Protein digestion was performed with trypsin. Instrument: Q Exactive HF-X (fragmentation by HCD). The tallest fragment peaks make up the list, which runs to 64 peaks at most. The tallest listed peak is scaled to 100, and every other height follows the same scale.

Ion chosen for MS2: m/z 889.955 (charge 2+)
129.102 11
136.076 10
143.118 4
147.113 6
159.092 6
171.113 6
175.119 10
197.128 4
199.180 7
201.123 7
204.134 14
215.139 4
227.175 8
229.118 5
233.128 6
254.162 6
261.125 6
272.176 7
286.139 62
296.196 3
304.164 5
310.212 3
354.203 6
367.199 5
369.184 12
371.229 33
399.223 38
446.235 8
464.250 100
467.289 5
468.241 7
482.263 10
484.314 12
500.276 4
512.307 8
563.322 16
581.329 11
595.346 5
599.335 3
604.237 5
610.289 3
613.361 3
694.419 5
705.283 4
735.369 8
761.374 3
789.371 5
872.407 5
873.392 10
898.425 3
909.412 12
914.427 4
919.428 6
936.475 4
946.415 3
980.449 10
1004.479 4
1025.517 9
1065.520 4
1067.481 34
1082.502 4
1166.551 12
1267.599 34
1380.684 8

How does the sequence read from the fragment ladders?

Precursor m/z 889.955, charge 2+, neutral mass 1777.895 Da.

Starting from water plus a proton (19.018), the y series reads from the C-terminus:
y1 147.113: +128.095 = K
y2 204.134: +57.021 = G
y3 367.199: +163.065 = Y
y4 464.250: +97.051 = P
y5 563.322: +99.072 = V
y7 735.369: +172.047 = a gap, perhaps D + G
y? 909.412: +174.043 = unidentified residues
y? 980.449: +71.037 = A
y? 1067.481: +87.032 = S
y? 1166.551: +99.070 = V
y? 1267.599: +101.048 = T
y? 1380.684: +113.085 = L/I
The whole peptide (MH+) lies 398.22 above the last y ion, matching unidentified residues

b series (read from the N-terminus; start 1.007, a proton):
b2 171.113: +170.106 = a gap, perhaps A + V, or G + L/I
b3 286.139: +115.026 = D
b4 399.223: +113.084 = L/I
b5 512.307: +113.084 = L/I
b6 613.361: +101.054 = T

From these steps alone: [gap 170.106]DLLTVSA[gap 174.043][gap 172.047]VPYGK. L stands for leucine or isoleucine, which have the same mass.

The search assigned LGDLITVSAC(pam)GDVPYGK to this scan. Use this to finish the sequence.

LG accounts for the 170.106 gap (calc. 170.106).
C(pam) accounts for the 174.043 gap (calc. 174.046).
GD accounts for the 172.047 gap (calc. 172.048).
Peptide mass: 1777.892 Da (calculated).

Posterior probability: 0.90
Fragment matches:
m/z 464.250: y4
m/z 286.139: b3
m/z 399.223: b4
m/z 1067.481: y10
m/z 1267.599: y12
m/z 371.229: a4
m/z 563.322: y5
m/z 204.134: y2
m/z 909.412: y8
m/z 1166.551: y11
m/z 484.314: a5
m/z 129.102: y1-H2O
m/z 136.076: imm. Y
m/z 980.449: y9
m/z 227.175: LI internal
m/z 1380.684: y13
m/z 735.369: y7
m/z 512.307: b5
m/z 199.180: LI-CO internal
m/z 201.123: TV internal
m/z 171.113: b2
m/z 261.125: PY internal
m/z 147.113: y1
m/z 233.128: PY-CO internal
m/z 595.346: b6-H2O
m/z 367.199: y3
m/z 229.118: DL internal
m/z 694.419: b7-H2O
m/z 197.128: VP internal
m/z 215.139: IT internal
m/z 143.118: a2
m/z 613.361: b6